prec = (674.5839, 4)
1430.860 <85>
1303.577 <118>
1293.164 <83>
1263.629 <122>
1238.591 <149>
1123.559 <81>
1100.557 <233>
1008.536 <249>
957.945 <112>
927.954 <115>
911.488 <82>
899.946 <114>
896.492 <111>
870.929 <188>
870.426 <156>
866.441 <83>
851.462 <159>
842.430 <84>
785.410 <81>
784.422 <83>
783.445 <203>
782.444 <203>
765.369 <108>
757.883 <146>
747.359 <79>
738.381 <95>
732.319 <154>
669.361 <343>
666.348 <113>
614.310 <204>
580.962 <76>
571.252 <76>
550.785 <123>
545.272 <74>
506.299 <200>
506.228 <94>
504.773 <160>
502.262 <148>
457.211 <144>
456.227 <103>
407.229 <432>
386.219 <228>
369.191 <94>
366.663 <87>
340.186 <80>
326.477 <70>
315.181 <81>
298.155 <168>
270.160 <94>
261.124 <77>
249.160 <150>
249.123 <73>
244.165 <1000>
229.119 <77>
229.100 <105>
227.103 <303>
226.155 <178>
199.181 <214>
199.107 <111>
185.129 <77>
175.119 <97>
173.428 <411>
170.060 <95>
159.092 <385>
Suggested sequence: WKAPMIDNPEFKDDPELYVYPK, high
Modified residues: none
Calculated mass: 2694.3040 Da
Precursor error: +0.9 ppm
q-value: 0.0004
Protein: Calreticulin (O81919)
Position in protein: 296-317
Species: Beta vulgaris
Measured neutral mass: 2694.306 Da
Residues the ladder does not order: W1-K2, P4-M5, I6-D7, P9-K12, P21-K22
Matched peaks:
1430.860 <85> none
1303.577 <118> none
1293.164 <83> none
1263.629 <122> none
1238.591 <149> y10
1123.559 <81> y9
1100.557 <233> none
1008.536 <249> y8
957.945 <112> none
927.954 <115> none
911.488 <82> y7
899.946 <114> none
896.492 <111> none
870.929 <188> y14(2+) 13C
870.426 <156> y14(2+)
866.441 <83> none
851.462 <159> none
842.430 <84> b7
785.410 <81> none
784.422 <83> none
783.445 <203> y6 13C
782.444 <203> y6
765.369 <108> none
757.883 <146> none
747.359 <79> none
738.381 <95> none
732.319 <154> PEFKDD internal
669.361 <343> y5
666.348 <113> none
614.310 <204> b5
580.962 <76> none
571.252 <76> PMIDN internal
550.785 <123> none
545.272 <74> none
506.299 <200> y4
506.228 <94> FKDD internal
504.773 <160> y8(2+)
502.262 <148> PEFK internal
457.211 <144> PMID internal
456.227 <103> none
407.229 <432> y3
386.219 <228> b3
369.191 <94> b3-17
366.663 <87> none
340.186 <80> PEL internal
326.477 <70> none
315.181 <81> b2
298.155 <168> b2-17
270.160 <94> none
261.124 <77> YP internal
249.160 <150> none
249.123 <73> none
244.165 <1000> y2
229.119 <77> ID internal
229.100 <105> PM internal
227.103 <303> PE internal
226.155 <178> y2-18
199.181 <214> none
199.107 <111> PE-28 internal
185.129 <77> none
175.119 <97> none
173.428 <411> none
170.060 <95> none
159.092 <385> immonium W

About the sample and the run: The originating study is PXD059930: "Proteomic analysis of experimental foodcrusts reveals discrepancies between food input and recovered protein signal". Salmon, beef fat and beetroot were mixed in 20% steps (21 mixtures), cooked repeatedly in ceramic vessels and the charred foodcrust was sampled after the 1st, 5th and 9th cooking and after 52 days of burial. Proteomics tested how well the recovered proteins reflect the food input. This deposit holds a few food reference runs and a foodcrust run. The digesting enzyme was trypsin. Run on Orbitrap Fusion, fragmented with HCD.